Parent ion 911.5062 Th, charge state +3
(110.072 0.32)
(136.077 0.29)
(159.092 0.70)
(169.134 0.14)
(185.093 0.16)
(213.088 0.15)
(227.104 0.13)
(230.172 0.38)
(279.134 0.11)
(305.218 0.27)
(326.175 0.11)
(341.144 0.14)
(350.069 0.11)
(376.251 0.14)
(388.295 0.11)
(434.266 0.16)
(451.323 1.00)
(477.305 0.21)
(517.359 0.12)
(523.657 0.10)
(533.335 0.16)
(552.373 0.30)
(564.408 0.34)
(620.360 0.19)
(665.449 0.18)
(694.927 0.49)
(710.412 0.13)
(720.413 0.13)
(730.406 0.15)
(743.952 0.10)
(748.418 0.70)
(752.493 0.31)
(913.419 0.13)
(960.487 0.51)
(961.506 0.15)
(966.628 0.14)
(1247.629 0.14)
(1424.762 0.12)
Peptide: (+304.21)-EVSQPDWTPPPEVTLSLTK(+304.21)
Assignment confidence: secure
Theoretical neutral mass: 2731.4929 Da; Cleavages seen: 12 of 18; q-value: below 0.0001; Measured neutral mass: 2731.497 Da
Assignments: 159.09 imm(W), 185.09 int PD-CO, 213.09 int PD, 227.10 int PE, 305.22 whole tag, 326.18 int PEV, 434.27 b1, 451.32 y1, 533.34 b2, 552.37 y2, 620.36 b3, 665.45 y3, 694.93 y10++, 730.41 b4-H2O, 748.42 b4, 752.49 y4, 960.49 b6, 966.63 y6, 1247.63 b8

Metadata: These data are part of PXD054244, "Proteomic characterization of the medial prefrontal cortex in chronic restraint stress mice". Sample: Mus musculus. Protease: trypsin. Acquisition was done on Orbitrap Fusion Lumos.